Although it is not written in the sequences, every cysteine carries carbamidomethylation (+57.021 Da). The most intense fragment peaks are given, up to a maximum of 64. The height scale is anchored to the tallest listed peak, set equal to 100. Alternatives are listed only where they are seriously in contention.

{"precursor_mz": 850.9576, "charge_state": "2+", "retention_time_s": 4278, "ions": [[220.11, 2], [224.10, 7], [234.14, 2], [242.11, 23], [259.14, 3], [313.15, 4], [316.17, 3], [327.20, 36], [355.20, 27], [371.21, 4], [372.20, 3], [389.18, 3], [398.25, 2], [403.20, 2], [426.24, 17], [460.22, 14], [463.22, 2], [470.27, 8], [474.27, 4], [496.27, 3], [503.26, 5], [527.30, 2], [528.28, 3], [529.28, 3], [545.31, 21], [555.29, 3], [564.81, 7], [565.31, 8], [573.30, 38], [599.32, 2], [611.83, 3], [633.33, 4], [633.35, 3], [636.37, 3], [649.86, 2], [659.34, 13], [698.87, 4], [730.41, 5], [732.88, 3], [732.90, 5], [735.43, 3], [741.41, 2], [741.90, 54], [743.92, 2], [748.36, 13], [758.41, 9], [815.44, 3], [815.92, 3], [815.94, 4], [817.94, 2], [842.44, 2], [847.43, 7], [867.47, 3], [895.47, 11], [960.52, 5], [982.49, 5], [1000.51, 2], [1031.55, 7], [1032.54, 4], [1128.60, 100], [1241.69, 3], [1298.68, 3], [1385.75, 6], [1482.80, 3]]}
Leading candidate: AFPSGIPALVDYVHSK - 99%
PTMs: none | Formula: C80H121N19O22 | Calculated mass: 1699.8934 Da | Share of listed intensity explained: 72% | Measured neutral mass: 1699.901 Da | Residues the ladder does not order: S15-K16
Fragment ions:
* 234.14 = y2
* 371.21 = y3
* 470.27 = y4
* 633.33 = y5
* 748.36 = y6
* 847.43 = y7
* 960.52 = y8
* 1031.55 = y9
* 1128.60 = y10
* 564.81 = y10²⁺
* 1241.69 = y11
* 649.86 = y12²⁺
* 1385.75 = y13
* 1482.80 = y14
* 741.90 = y14²⁺
* 815.44 = y15²⁺
* 316.17 = b3
* 403.20 = b4
* 460.22 = b5
* 573.30 = b6
* 732.90 = y14-H2O²⁺
* 555.29 = b6-H2O
* 545.31 = a6
* 842.44 = p-NH3²⁺
* 224.10 = internal PSG-H2O
* 242.11 = internal PSG
* 355.20 = internal PSGI
* 389.18 = internal FPSG
* 659.34 = internal PALVDY
* 565.31 = y10²⁺ M+1
* 815.94 = y15²⁺ M+1

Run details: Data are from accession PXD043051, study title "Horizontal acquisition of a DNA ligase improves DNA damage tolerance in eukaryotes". The sample was taken from Adineta vaga. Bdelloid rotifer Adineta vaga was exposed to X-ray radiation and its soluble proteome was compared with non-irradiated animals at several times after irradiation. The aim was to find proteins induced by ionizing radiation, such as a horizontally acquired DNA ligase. Sample details: material: whole animal soluble protein extract. Proteolytic enzyme: trypsin. Instrument: timsTOF Pro.